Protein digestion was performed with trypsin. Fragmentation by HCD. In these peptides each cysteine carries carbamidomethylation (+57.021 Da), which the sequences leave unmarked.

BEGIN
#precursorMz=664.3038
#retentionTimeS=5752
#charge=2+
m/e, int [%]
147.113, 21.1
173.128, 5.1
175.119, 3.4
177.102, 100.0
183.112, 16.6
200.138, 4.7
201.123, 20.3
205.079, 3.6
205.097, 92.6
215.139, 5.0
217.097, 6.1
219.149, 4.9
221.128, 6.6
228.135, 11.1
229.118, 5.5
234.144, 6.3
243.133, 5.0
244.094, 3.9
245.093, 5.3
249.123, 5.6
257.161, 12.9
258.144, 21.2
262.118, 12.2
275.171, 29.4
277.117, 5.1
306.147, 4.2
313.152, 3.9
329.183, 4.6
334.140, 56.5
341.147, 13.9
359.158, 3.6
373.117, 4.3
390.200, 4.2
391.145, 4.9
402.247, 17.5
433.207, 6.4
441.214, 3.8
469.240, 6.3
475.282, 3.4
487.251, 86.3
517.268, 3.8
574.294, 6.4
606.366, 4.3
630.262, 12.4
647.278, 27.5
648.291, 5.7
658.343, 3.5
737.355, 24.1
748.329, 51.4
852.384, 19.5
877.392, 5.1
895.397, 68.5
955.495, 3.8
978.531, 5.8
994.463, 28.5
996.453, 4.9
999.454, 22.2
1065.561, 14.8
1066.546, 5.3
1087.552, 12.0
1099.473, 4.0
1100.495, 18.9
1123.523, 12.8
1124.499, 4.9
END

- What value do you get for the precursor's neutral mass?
  Applying (m/z − 1.00728) × 2 yields 1326.593 Da.

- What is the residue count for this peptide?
  It contains 11 residues.

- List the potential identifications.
  GFEVFTCPDQK
Reliability: 0.99

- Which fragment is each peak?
  147.113 = y1 | 177.102 = a2 | 201.123 = EV-CO internal | 205.097 = b2 | 221.128 = FT-CO internal | 229.118 = EV internal | 244.094 = DQ internal | 249.123 = FT internal | 257.161 = y2-H2O | 258.144 = y2-NH3 | 275.171 = y2 | 277.117 = FE internal | 306.147 = a3 | 334.140 = b3 | 341.147 = PDQ internal | 373.117 = CPD internal | 390.200 = y3 | 433.207 = b4 | 469.240 = y4-H2O | 487.251 = y4 | 647.278 = y5 | 748.329 = y6 | 877.392 = y7-H2O | 895.397 = y7 | 994.463 = y8

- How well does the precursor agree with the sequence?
  The m/z should be 664.3030 in theory, so the error is +1.2 ppm.